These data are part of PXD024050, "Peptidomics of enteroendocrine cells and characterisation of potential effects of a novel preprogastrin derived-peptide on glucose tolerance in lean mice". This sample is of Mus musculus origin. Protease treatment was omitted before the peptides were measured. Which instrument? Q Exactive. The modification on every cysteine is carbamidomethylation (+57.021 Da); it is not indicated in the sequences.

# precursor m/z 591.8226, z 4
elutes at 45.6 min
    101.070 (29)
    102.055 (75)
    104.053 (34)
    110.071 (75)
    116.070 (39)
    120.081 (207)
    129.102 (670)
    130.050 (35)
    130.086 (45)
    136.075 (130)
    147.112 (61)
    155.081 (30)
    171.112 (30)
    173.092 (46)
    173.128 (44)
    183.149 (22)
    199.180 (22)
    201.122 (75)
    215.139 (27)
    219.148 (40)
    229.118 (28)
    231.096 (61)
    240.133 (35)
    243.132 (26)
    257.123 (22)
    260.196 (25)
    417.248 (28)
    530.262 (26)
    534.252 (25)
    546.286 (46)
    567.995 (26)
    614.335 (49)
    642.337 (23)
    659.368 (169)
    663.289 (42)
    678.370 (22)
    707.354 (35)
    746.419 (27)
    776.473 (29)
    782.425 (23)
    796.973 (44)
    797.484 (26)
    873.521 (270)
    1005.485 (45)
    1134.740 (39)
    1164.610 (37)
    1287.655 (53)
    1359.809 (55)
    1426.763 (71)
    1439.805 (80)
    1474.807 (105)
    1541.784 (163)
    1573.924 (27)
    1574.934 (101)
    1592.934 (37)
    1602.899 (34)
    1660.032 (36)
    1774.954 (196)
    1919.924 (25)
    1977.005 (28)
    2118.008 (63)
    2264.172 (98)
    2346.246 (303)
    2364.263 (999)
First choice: [Acetyl]-SEKFEVKDLNMKPGMSLKIK - 99%
Modified residues: acetylation on the N-terminus
Molecular formula: C105H178N26O31S2
Intensity explained: 51%
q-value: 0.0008
Taxon: Mus musculus
Observed mass: 2363.261 Da
Stretches of unproven order: E2-F4, L9-K12, G14-K18
Fragment annotation: 102.055: a(1), 104.053: immonium M, 120.081: immonium F, 129.102: y(1)-18, 130.050: b(1), 130.086: y(1)-17, 147.112: y(1), 231.096: a(2), 260.196: y(2), 534.252: b(4), 567.995: y(15)^3, 614.335: internal-PGMSLK, 776.473: y(7), 873.521: y(8), 1005.485: b(8), 1474.807: y(13), 1602.899: y(14), 2364.263: prec